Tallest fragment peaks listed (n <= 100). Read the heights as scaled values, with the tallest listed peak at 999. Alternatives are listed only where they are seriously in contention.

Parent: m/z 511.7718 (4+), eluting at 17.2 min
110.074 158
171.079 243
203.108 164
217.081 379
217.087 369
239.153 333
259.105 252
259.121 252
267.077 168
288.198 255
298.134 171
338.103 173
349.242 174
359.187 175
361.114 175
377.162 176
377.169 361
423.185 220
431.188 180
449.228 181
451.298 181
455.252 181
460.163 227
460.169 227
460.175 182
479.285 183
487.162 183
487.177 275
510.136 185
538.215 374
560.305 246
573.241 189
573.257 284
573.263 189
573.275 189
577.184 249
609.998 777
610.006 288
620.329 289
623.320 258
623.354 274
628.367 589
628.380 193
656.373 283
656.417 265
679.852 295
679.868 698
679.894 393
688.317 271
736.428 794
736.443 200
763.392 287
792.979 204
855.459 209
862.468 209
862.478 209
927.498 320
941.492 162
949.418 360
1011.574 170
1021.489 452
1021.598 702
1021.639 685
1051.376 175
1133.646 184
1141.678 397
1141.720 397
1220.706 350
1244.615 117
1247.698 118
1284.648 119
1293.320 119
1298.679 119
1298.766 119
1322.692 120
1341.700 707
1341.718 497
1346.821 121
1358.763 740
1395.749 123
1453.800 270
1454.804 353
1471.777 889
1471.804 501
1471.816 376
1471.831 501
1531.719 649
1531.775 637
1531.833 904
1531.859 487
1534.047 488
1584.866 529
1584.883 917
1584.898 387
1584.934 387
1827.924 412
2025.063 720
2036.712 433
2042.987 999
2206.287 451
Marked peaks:
- 288.198: y2+
- 479.285: y7++
- 1141.678: y9+
- 628.367: y10++
- 1358.763: y11+
- 679.868: y11++
- 1471.816: y12+
- 736.428: y12++
- 1584.898: y13+
- 609.998: y15+++
- 217.081: b2+
- 460.169: b4+
- 573.257: b5+
- 656.373: y5-NH3+
- 1341.700: y11-NH3+
- 1453.800: y12-H2O+
- 1454.804: y12-NH3+
Interpretation: SENEIICNALQRQKERL
Match probability: 0.99
Alternative assignments: nothing close
Molecular formula: C84H146N28O29S
Calculated mass: 2043.0531 Da
Precursor error: +2.4 ppm
Bonds covered: 8 of 16
Protein's organism: Homo sapiens
Measured neutral mass: 2043.058 Da
Order taken from the database: S1-E2, N3-E4, A9-L10, Q11-E15, R16-L17

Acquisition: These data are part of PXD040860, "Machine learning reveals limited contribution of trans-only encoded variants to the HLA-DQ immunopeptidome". The origin of the sample is Homo sapiens. Conditions of this sample: run type: fraction series; strain: IHW09013; material: HLA-homozygous B lymphoblastoid cells; medium: RPMI with 15% fetal bovine serum and sodium pyruvate; extract: HLA-DQ-bound peptides (SPVL3 antibody affinity eluate); fraction: RP-HPLC fraction 22. Digestion: none; peptides measured without protease treatment. What were the spectra measured on? TripleTOF 5600.